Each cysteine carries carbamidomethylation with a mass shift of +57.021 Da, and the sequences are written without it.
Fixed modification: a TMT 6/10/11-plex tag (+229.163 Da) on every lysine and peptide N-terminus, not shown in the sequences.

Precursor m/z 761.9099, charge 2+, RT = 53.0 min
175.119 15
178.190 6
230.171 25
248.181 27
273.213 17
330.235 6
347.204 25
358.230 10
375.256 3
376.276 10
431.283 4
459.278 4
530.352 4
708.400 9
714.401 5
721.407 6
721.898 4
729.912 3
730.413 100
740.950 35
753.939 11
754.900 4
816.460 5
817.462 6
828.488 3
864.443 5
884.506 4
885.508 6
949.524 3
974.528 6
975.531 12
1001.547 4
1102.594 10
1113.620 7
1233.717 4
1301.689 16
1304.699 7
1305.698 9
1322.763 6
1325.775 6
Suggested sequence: QTM(ox)TALGIDTAR [90%]
Modified residues: oxidation on M3 | Molecular formula: C60[13C]4H112N17[15N]O22S | Precursor mass error: +1.9 ppm | Bonds covered: 5 of 11 | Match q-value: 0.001 | Protein: Integrin alpha-1 (ITGA1, P56199) | Position in protein: 247-258 | Precursor neutral mass: 1521.805 Da
Fragment matches:
- y1, 175.119
- intact tag, 230.171
- a1, 330.235
- y3, 347.204
- b1, 358.230
- a2, 431.283
- b2, 459.278
- b5-64, 714.401
- precursor-64^2, 729.912
- y8, 816.460
- b7-64, 884.506

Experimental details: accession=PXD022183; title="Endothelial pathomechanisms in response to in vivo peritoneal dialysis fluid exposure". Sample organism: Homo sapiens. Micro-dissected arteriolar rings lysed in urea/thiourea/CHAPS buffer, FASP tryptic digestion, TMT 10-plex labelling, pooled, high-pH reverse-phase offline fractionation, low-pH nano-LC-MS/MS with data-dependent top-15 HCD on Orbitrap. The digestion used trypsin. Acquisition details: instrument Q Exactive, fragmentation HCD.